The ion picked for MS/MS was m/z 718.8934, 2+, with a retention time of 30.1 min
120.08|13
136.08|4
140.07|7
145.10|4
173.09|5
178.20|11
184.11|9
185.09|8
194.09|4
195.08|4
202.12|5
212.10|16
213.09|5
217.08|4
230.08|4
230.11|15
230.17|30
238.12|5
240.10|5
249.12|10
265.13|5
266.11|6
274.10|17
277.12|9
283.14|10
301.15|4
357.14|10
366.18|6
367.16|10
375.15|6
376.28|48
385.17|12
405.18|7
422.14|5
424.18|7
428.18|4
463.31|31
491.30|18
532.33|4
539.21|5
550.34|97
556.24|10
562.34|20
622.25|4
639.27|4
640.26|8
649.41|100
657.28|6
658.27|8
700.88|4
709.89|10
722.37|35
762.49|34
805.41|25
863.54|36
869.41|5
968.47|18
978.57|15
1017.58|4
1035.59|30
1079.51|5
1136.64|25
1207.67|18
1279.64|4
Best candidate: QTATGDTIVSSK[+229.1629], probability 99%
PTMs: a TMT 6/10/11-plex tag on K12; Molecular formula: C57[13C]4H106N15[15N]O23; Error: +0.1 ppm; Intensity explained: 66%; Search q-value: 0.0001; Source protein: Ribosome-releasing factor 2, mitochondrial (Gfm2, Q8R2Q4); Location: 440-451; Measured neutral mass: 1435.772 Da
Explained peaks: y4 649.41, y3 550.34, y1 376.28, y6 863.54, y5 762.49, y2 463.31, tag ion 230.17, y8 1035.59, y9 1136.64, y10 1207.67, internal-TGD 274.10, b2-H2O 212.10, y7 978.57, b2 230.11, b4-NH3 385.17, p-H2O++ 709.89, b3-H2O 283.14, b6-H2O 556.24, b7-NH3 658.27, internal-TGDT 375.15, b7-H2O 657.28, a2 202.12, b2-NH3 213.09, internal-TA 173.09, b3 301.15, y3-H2O 532.33, internal-TA-CO 145.10, internal-DT 217.08, y8-H2O 1017.58

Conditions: The sample is from Mus musculus. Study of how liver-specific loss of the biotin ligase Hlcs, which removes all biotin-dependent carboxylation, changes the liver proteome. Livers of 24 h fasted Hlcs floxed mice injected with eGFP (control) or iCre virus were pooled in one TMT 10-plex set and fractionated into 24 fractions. Cleaved with trypsin. Setup: Orbitrap Fusion Lumos, HCD.